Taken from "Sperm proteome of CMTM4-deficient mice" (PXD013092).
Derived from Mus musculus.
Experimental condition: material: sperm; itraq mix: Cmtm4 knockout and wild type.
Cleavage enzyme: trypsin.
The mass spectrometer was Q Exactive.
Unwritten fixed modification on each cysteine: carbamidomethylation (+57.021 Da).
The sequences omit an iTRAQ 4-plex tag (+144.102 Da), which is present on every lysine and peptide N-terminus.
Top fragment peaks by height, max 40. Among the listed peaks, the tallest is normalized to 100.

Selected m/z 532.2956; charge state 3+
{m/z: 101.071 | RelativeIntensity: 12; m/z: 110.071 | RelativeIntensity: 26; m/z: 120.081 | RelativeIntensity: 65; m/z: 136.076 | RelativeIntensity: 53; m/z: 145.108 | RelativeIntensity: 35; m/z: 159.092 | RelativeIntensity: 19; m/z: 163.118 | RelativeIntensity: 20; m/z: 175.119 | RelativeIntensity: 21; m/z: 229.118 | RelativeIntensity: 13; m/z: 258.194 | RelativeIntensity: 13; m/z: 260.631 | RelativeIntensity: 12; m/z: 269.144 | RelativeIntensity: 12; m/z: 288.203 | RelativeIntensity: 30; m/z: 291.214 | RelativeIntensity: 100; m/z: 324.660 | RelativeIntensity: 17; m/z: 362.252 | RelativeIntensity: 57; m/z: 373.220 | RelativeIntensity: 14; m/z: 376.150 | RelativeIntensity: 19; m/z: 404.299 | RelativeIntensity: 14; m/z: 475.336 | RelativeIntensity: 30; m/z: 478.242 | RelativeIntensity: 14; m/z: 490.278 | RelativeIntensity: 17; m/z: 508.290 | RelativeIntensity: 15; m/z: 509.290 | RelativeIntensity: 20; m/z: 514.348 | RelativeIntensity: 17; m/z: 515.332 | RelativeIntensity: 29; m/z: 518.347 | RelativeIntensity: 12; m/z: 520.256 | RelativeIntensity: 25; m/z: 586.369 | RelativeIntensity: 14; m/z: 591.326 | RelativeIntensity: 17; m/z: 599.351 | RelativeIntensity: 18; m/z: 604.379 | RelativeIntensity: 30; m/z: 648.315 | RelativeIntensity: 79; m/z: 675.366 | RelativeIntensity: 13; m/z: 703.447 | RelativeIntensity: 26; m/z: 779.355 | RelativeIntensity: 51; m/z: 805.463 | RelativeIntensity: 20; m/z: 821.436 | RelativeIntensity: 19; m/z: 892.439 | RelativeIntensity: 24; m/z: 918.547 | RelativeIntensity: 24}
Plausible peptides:
1) EVM[+15.9949]QMLVELAK: 0.99
Mods: oxidation on M3 | Chemical formula: C64[13C]6H123N15[15N]2O20S2 | Theoretical neutral mass: 1593.8714 Da | Precursor mass error: -4.0 ppm | Intensity explained: 48% | Bonds covered: 9 of 10 | Residues the ladder does not order: E1-V2
Ions assigned: 101.071 Q immonium, 145.108 intact tag, 229.118 internal-VE, 291.214 y1, 362.252 y2, 373.220 b2, 475.336 y3, 520.256 b3, 586.369 y4-H2O, 604.379 y4, 648.315 b4, 703.447 y5, 779.355 b5, 892.439 b6